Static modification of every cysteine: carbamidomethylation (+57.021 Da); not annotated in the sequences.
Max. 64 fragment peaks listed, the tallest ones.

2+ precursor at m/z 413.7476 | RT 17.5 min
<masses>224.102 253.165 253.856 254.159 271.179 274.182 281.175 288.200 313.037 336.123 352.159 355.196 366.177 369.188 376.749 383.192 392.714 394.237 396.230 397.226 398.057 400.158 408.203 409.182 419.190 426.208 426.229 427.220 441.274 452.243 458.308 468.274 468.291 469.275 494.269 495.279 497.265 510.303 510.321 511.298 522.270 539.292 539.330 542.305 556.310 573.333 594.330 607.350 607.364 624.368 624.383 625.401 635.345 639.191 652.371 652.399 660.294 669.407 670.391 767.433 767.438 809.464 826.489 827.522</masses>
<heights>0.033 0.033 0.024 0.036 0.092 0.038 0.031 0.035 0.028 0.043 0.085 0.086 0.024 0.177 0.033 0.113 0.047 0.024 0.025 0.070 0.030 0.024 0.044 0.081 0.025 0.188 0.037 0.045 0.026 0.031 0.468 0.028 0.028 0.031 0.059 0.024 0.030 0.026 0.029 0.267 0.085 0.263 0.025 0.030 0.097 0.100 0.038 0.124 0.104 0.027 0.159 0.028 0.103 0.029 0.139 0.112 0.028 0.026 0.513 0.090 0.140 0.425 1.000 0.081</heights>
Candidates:
* RPDGLIR: 99%
Theoretical neutral mass: 825.4821 Da | Intensity explained: 64% | Bonds covered: 6 of 6 | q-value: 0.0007 | From protein: Outer membrane lipoprotein Blc (CCNA_03592, A0A0H3CCL7) | Neutral mass: 825.481 Da | Order not fixed by the main ion series: none
Peak assignments: 254.159 -> b2 | 271.179 -> y2-NH3 | 288.200 -> y2 | 352.159 -> b3-NH3 | 369.188 -> b3 | 383.192 -> internal PDGL | 408.203 -> b4-H2O | 409.182 -> b4-NH3 | 426.208 -> b4 | 441.274 -> y4-NH3 | 458.308 -> y4 | 511.298 -> a5 | 522.270 -> b5-NH3 | 539.292 -> b5 | 556.310 -> y5-NH3 | 573.333 -> y5 | 624.383 -> a6 | 635.345 -> b6-NH3 | 652.371 -> b6 | 670.391 -> y6 | 826.489 -> parent

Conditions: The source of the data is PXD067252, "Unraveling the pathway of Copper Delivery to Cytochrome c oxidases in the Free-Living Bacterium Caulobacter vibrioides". In terms of species, the sample is from Caulobacter vibrioides NA1000. Conditions of this sample: strain: NA1000; material: whole cells. Proteins were subjected to digestion with trypsin. Spectra were acquired on timsTOF Pro.